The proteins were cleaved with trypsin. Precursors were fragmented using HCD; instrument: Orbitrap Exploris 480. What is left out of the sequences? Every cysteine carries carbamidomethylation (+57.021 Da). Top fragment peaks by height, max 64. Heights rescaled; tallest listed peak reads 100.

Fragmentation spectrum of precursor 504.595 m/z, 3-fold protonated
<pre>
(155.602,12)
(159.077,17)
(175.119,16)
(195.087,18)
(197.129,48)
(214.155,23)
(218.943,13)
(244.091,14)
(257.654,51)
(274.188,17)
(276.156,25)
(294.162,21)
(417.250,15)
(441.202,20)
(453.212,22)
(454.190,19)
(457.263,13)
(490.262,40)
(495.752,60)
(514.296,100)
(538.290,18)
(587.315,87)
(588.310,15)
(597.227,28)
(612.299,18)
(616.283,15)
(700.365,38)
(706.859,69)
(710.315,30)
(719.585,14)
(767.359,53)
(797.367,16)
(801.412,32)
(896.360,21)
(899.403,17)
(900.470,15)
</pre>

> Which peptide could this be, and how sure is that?
VPGKDDVTGEPIER (very strong, 99%)

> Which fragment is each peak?
175.119 y1, 417.250 y3, 514.296 y4, 257.654 y4++, 700.365 y6, 801.412 y7, 900.470 y8, 706.859 y13++, 197.129 b2, 612.299 b6
Probable second peptide in the scan: DTHDQLSEPSEVR, charge 3, m/z 504.90; its peaks: 274.188 y2, 490.262 y4, 587.315 y5, 597.227 b5, 710.315 b6